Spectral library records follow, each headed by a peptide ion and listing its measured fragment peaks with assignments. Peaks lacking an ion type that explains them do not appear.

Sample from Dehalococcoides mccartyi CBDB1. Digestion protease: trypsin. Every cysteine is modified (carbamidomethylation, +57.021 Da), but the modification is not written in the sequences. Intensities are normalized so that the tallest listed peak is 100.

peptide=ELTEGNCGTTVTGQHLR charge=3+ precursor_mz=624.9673
175.119	12	y1
203.102	11	internal TT
213.087	15	internal TE-H2O
215.139	75	a2
225.123	27	b2-H2O
231.097	25	internal TE
243.134	18	b2
326.171	25	b3-H2O
332.101	9	internal GNC
356.198	15	y6²⁺
425.263	10	y3
455.213	7	b4-H2O
456.257	8	y8²⁺
535.294	24	y10²⁺
544.262	18	y15³⁺
610.343	47	y5
615.303	35	y11²⁺
672.331	12	y12²⁺
692.330	26	y13-NH3²⁺
700.839	99	y13²⁺
701.340	100	y13²⁺ isotope
711.391	87	y6
756.355	28	y14-H2O²⁺
765.361	65	y14²⁺
810.453	31	y7
815.886	79	y15²⁺
911.506	26	y8
1012.560	9	y9
1069.576	22	y10
1229.616	8	y11
Confidence: 0.99

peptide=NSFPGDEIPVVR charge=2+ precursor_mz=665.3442
174.087	4	a2
175.119	1	y1
184.072	1	b2-H2O
202.082	9	b2
270.108	1	internal PGD
331.140	14	b3-H2O
332.124	3	b3-NH3
349.151	22	b3
399.151	2	internal PGDE
470.309	12	y4
491.272	36	y9²⁺
512.236	3	internal PGDEI
564.807	14	y10²⁺
583.394	4	y5
712.437	4	y6
827.463	3	y7
884.485	11	y8
981.537	100	y9
1128.608	3	y10
Confidence: 0.99